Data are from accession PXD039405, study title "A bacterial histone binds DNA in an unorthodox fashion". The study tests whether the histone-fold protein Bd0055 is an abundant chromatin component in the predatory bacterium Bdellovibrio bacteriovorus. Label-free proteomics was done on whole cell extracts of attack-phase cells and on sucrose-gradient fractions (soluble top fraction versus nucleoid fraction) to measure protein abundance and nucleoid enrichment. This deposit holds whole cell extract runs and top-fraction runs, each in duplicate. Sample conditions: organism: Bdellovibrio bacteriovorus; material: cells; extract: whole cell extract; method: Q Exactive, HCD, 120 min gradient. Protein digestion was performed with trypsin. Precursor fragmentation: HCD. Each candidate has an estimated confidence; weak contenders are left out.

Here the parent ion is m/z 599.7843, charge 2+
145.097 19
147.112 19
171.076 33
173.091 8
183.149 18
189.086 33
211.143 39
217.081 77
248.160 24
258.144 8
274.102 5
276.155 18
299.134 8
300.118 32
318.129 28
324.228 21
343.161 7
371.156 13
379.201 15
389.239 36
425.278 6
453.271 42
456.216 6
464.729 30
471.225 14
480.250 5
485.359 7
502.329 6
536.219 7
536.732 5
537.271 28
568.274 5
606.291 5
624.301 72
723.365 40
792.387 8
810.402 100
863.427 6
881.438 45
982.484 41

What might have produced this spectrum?
TDTASVSGTMTK (confident)

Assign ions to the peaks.
y1 147.11, y2 248.16, y3 379.20, y4 480.25, y5 537.27, y6 624.30, y7 723.37, y8 810.40, y9 881.44, y10 982.48, b2 217.08, b3 318.13, y6-H2O 606.29, y8-H2O 792.39, y9-H2O 863.43, b3-H2O 300.12, b4-H2O 371.16, a2 189.09, internal TA-CO 145.10, internal TA 173.09, internal ASV 258.14

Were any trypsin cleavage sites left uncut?
None present.

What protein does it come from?
MutS-like mismatch repair protein, ATPases (mutS, Q6MJ71, Bdellovibrio bacteriovorus), residues 2 to 13.

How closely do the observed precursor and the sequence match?
Error in ppm: -0.6 (calculated m/z 599.7846).